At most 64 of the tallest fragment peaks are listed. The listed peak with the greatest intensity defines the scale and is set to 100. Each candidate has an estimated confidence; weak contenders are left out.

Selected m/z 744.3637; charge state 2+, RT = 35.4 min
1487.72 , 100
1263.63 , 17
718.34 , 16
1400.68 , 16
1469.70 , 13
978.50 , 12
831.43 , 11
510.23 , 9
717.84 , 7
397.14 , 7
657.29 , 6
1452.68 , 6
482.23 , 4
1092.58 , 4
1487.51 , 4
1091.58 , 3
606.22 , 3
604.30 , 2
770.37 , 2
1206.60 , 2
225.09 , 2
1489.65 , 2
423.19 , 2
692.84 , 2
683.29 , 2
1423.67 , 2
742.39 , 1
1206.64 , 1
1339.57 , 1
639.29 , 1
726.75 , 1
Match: SHGDIFLNENSVR (99%)
Modified residues: none
Molecular formula: C63H98N20O22
Intensity explained: 83%
Stretches of unproven order: E9-R13
What each peak is: 225.09 (b2) | 397.14 (b4) | 423.19 (internal-HGDI) | 482.23 (a5) | 510.23 (b5) | 604.30 (y5) | 639.29 (b6-H2O) | 657.29 (b6) | 718.34 (y6) | 770.37 (b7) | 831.43 (y7) | 978.50 (y8) | 1091.58 (y9) | 1092.58 (y9 13C) | 1206.60 (y10) | 1263.63 (y11) | 1400.68 (y12) | 1487.72 (prec)

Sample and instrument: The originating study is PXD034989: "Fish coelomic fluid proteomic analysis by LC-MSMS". Protease used: trypsin. Instrument: timsTOF Pro.